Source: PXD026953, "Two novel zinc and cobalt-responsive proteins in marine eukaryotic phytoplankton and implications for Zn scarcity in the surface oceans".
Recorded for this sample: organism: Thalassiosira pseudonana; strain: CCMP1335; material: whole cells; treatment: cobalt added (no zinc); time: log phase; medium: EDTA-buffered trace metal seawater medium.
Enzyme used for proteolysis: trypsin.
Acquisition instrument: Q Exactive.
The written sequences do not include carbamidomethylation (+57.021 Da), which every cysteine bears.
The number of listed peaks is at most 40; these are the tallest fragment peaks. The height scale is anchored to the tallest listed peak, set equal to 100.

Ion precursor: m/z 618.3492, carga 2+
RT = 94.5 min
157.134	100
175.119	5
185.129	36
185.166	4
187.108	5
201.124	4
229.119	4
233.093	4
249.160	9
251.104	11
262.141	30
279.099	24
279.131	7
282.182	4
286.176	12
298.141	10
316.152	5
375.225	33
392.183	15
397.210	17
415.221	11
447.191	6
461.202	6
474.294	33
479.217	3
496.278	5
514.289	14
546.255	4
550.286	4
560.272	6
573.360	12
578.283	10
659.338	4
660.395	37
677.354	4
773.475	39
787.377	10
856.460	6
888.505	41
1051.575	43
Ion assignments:
262.14  y2
375.23  y3
474.29  y4
573.36  y5
660.40  y6
773.48  y7
888.51  y8
1051.58  y9
185.13  b2
157.13  a2
187.11  internal-SV
201.12  internal-LS
229.12  internal-DL
251.10  internal-YD-CO
279.10  internal-YD
286.18  internal-SVV
298.14  internal-DLS-H2O
316.15  internal-DLS
392.18  internal-LYD
415.22  internal-DLSV
479.22  internal-YDLS
Shortlist:
1. ALYDLSVVIDK (firm)
Formula: C57H94N12O18 | Calculated monoisotopic mass: 1234.6809 Da | Precursor error: +2.4 ppm | Intensity explained: 80% | Bonds covered: 8 of 10 | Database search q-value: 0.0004 | From protein: Uncharacterized protein (THAPSDRAFT_4820, B8C0D9) | Precursor neutral mass: 1234.684 Da | Residues the ladder does not order: A1-L2, D10-K11